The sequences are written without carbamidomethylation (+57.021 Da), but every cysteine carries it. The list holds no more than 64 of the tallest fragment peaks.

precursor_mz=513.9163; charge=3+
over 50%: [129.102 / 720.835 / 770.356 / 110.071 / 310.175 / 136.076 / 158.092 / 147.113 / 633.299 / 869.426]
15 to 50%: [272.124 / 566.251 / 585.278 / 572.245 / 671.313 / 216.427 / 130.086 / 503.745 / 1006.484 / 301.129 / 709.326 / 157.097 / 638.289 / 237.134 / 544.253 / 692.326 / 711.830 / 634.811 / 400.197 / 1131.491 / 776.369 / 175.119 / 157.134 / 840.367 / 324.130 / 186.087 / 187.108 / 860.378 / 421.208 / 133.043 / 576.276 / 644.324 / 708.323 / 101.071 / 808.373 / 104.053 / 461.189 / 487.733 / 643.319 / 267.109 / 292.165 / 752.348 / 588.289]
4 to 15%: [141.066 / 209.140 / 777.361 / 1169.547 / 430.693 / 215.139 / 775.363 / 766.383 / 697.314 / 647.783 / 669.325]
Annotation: 110.071 H immonium | 129.102 a2 | 130.086 y1-NH3 | 136.076 Y immonium | 147.113 y1 | 157.097 b2 | 209.140 int(HV-CO) | 237.134 int(HV) | 267.109 int(HE) | 272.124 b3 | 292.165 y2-H2O | 301.129 int(YH) | 310.175 y2 | 324.130 int(GHE) | 400.197 int(VYH) | 421.208 y3-H2O | 461.189 int(HGHE) | 503.745 y8²⁺ | 576.276 y4 | 585.278 y9²⁺ | 633.299 y5 | 634.811 y10²⁺ | 643.319 a6 | 671.313 b6 | 692.326 y11²⁺ | 697.314 b12²⁺ | 711.830 y12-H2O²⁺ | 720.835 y12²⁺ | 752.348 y6-H2O | 770.356 y6 | 869.426 y7 | 1006.484 y8 | 1169.547 y9
First choice: VGDVYHVHGHEYK (99%)
Modified residues: none
Monoisotopic mass: 1538.7266 Da
Mass error: +0.3 ppm
Cleavages seen: 11 of 12
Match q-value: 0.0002
Measured neutral mass: 1538.727 Da
Residues the ladder does not order: H10-E11

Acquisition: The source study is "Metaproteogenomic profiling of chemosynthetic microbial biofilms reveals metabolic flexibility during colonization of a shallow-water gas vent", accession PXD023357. Proteins were proteolysed with trypsin.